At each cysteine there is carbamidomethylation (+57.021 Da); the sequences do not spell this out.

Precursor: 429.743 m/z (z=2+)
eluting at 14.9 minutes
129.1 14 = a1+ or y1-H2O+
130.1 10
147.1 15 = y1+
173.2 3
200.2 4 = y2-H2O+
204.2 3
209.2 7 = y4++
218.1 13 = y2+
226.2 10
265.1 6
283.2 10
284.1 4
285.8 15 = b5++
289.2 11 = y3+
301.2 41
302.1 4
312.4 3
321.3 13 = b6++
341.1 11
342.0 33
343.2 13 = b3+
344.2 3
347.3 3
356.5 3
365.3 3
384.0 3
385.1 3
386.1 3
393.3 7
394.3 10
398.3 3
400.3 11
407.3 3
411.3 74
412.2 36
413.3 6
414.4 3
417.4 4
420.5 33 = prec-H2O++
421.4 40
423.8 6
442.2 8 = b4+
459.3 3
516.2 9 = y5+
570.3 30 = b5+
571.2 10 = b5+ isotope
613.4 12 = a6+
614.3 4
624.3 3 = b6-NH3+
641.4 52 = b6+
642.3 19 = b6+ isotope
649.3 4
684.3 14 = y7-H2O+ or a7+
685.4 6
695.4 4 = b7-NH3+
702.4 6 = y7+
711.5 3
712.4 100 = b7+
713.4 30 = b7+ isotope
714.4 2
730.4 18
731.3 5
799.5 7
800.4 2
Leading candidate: RGEVQAAK
Confidence: very high, 99%
Lower-ranked matches: none
PTMs: none
Molecular formula: C35H63N13O12
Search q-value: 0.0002
From protein: L-lactate dehydrogenase (lldD, Q8XDF7)
Location: 87-94
Observed mass: 857.471 Da

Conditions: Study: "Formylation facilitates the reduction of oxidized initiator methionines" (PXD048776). Sample: Escherichia coli. Sample conditions: method: C18 nanoLC, Orbitrap Fusion Lumos, positive mode, DDA CID. Protease: trypsin. Note that fragmentation was by CID. Fragment masses are of low resolution, good to about 0.5 m/z.